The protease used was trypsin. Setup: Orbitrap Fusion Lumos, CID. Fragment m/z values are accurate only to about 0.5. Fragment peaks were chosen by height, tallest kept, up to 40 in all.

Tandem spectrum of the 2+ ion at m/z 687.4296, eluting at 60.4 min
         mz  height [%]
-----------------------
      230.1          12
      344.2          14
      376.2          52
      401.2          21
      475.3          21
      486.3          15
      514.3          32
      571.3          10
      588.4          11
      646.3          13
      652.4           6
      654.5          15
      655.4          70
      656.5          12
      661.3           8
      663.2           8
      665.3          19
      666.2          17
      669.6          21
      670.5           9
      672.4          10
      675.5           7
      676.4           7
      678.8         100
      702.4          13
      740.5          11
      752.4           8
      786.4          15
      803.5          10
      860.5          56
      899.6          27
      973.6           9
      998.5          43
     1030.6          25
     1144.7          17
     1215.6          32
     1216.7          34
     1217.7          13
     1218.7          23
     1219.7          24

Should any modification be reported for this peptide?
Yes, record a TMT 6/10/11-plex tag on the N-terminus and a TMT 6/10/11-plex tag on K9.

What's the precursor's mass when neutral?
1372.845 Da, which is the difference m/z − 1.00728 multiplied by 2.

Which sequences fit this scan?
[+229.1629]-NGIGTNLVK[+229.1629] (confidence 0.99)

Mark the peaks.
376.2: y1; 475.3: y2; 588.4: y3; 702.4: y4; 803.5: y5; 860.5: y6; 973.6: y7; 1030.6: y8; 344.2: b1; 401.2: b2; 514.3: b3; 571.3: b4; 672.4: b5; 786.4: b6; 899.6: b7; 998.5: b8; 655.4: b5-NH3; 486.3: a3; 678.8: prec-H2O²⁺; 656.5: b5-NH3 iso1

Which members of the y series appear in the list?
y1, y2, y3, y4, y5, y6, y7 and y8.

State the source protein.
N-alpha-acetyltransferase 30 (NAA30, Q147X3), residues 296 to 304.